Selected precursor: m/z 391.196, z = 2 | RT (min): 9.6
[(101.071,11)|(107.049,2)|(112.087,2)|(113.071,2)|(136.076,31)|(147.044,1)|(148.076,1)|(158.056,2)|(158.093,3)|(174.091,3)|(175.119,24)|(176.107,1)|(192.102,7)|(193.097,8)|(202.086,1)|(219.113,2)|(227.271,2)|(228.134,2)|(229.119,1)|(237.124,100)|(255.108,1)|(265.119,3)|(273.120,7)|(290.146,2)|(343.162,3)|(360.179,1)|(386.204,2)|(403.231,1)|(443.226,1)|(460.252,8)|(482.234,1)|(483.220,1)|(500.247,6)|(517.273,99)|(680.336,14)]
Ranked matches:
- TYGGLDR | confident
Chemical formula: C33H52N10O12
Monoisotopic mass: 780.3766 Da
Intensity explained: 87%
Backbone bonds with an ion: 6 of 6
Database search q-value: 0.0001
Peaks accounted for:
m/z 112.087: imm R-NH3
m/z 136.076: imm Y
m/z 158.093: y1-NH3
m/z 175.119: y1
m/z 228.134: internal GGL
m/z 229.119: internal LD
m/z 237.124: a2
m/z 265.119: b2
m/z 273.120: y2-NH3
m/z 290.146: y2
m/z 343.162: internal GGLD
m/z 386.204: y3-NH3
m/z 403.231: y3
m/z 443.226: y4-NH3
m/z 460.252: y4
m/z 500.247: y5-NH3
m/z 517.273: y5
m/z 680.336: y6

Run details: The protease used was trypsin. Fragmented by HCD.